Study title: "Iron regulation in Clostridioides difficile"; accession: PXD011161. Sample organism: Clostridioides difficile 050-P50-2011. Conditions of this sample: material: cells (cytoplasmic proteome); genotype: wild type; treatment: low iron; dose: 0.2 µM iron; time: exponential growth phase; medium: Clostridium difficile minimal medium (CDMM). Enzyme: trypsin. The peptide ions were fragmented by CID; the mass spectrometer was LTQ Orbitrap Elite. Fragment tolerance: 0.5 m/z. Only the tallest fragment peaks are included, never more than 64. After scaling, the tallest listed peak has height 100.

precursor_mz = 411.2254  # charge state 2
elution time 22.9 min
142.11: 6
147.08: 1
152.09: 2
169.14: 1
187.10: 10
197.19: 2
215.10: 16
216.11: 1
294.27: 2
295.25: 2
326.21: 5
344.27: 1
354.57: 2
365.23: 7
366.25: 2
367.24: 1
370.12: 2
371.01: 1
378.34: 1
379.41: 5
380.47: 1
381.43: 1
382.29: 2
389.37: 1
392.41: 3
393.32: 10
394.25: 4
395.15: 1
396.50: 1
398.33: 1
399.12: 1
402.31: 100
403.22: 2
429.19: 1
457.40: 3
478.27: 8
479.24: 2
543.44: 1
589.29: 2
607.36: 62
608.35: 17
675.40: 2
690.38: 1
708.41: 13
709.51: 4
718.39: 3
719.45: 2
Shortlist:
  LTELAM[+15.9949]K, high
Modifications: oxidation on M6 | Formula: C35H64N8O12S | Calculated monoisotopic mass: 820.4364 Da | Matched intensity: 78% | Protein match: Proline racemase (A8DEZ8) | Organism: Clostridioides difficile | Observed mass: 820.436 Da
Fragment matches:
142.11: 6 n/a
147.08: 1 n/a
152.09: 2 n/a
169.14: 1 n/a
187.10: 10 a2
197.19: 2 n/a
215.10: 16 b2
216.11: 1 n/a
294.27: 2 n/a
295.25: 2 n/a
326.21: 5 b3-18
344.27: 1 n/a
354.57: 2 n/a
365.23: 7 y3
366.25: 2 y3 13C
367.24: 1 n/a
370.12: 2 n/a
371.01: 1 n/a
378.34: 1 n/a
379.41: 5 n/a
380.47: 1 n/a
381.43: 1 n/a
382.29: 2 n/a
389.37: 1 n/a
392.41: 3 n/a
393.32: 10 n/a
394.25: 4 n/a
395.15: 1 n/a
396.50: 1 n/a
398.33: 1 n/a
399.12: 1 n/a
402.31: 100 parent-18^2+
403.22: 2 n/a
429.19: 1 n/a
457.40: 3 b4
478.27: 8 y4
479.24: 2 y4 13C
543.44: 1 n/a
589.29: 2 y5-18
607.36: 62 y5
608.35: 17 y5 13C
675.40: 2 n/a
690.38: 1 n/a
708.41: 13 y6
709.51: 4 y6 13C
718.39: 3 n/a
719.45: 2 n/a